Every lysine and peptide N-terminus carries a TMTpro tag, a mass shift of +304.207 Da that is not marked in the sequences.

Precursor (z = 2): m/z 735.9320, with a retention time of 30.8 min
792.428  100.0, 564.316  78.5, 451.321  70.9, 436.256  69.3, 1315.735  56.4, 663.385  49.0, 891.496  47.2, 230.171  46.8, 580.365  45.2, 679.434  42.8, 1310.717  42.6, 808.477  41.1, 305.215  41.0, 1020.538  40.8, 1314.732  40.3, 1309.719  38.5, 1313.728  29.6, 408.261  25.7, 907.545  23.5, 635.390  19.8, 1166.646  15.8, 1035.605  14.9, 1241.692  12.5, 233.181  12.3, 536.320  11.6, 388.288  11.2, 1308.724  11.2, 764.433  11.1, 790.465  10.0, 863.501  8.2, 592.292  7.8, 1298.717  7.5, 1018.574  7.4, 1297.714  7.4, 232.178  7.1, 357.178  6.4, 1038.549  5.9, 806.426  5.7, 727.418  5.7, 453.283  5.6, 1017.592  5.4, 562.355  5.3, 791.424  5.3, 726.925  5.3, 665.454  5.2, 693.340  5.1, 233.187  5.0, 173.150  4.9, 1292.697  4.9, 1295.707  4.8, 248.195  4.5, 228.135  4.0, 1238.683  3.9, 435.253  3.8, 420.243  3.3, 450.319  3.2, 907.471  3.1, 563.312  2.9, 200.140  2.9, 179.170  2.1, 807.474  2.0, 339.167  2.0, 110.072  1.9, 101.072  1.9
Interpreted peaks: 101.072: imm(Q), 200.140: int. QV-CO, 228.135: int. QV, 305.215: whole tag, 339.167: int. QVE-H2O, 357.178: int. QVE, 408.261: a1, 436.256: b1, 451.321: y1, 536.320: a2, 562.355: y2-H2O, 564.316: b2, 580.365: y2, 635.390: a3, 663.385: b3, 679.434: y3, 726.925: precursor-H2O²⁺, 727.418: precursor-NH3²⁺, 764.433: a4, 790.465: y4-H2O, 792.428: b4, 808.477: y4, 863.501: a5, 891.496: b5, 907.545: y5, 1017.592: y6-H2O, 1018.574: y6-NH3, 1020.538: b6, 1035.605: y6
Shortlist: {"MQVEVEK": "near certain, 99%"}
Theoretical neutral mass: 1469.8409 Da
Precursor mass error: +5.8 ppm
Share of listed intensity explained: 65%
Residues the ladder does not order: none

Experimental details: The sample was taken from Mus musculus. Recorded for this sample: material: heart tissue; fraction: 31. Protease: trypsin. Spectra were acquired by HCD fragmentation; the instrument was Q Exactive HF.